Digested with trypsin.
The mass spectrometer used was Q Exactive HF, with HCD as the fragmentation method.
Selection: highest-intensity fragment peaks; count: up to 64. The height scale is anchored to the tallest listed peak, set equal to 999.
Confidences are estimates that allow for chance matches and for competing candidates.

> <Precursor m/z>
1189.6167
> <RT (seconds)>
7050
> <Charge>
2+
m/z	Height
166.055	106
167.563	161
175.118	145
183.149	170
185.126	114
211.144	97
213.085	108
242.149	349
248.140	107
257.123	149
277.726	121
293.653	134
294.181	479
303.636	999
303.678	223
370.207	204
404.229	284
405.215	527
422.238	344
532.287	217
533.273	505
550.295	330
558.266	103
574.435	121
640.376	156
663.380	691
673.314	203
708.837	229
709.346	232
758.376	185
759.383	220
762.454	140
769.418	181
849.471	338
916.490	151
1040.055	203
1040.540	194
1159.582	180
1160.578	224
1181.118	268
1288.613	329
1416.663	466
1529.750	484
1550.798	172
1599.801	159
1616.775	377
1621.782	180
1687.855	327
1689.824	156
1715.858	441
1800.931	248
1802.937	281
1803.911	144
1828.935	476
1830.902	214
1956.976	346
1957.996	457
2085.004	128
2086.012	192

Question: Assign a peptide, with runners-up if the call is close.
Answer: AIDALREFNEEGALSVLQQFK (confidence 99%)

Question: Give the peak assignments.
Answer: {"y2": 294.181, "y3": 422.238, "y4": 550.295, "y5": 663.380, "y6": 762.454, "y7": 849.471, "y18(2+)": 1040.055, "b2": 185.126, "b6": 640.376, "b7": 769.418, "b8": 916.490, "b10": 1159.582, "b11": 1288.613, "b12(2+)": 673.314, "b13": 1416.663, "b13(2+)": 708.837, "b14": 1529.750, "b15": 1616.775, "b16": 1715.858, "b17": 1828.935, "b18": 1956.976, "y3-H2O": 404.229, "y3-NH3": 405.215, "y4-H2O": 532.287, "y4-NH3": 533.273, "a16": 1687.855, "prec-NH3(2+)": 1181.118, "LQ internal": 242.149, "QQ internal": 257.123, "LQQ internal": 370.207, "b10 13C": 1160.578, "b18 13C": 1957.996}

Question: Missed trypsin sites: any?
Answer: It contains 1, located after R6.

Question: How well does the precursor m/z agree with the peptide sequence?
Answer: Calculated m/z 1189.6212 implies an error of -3.8 ppm.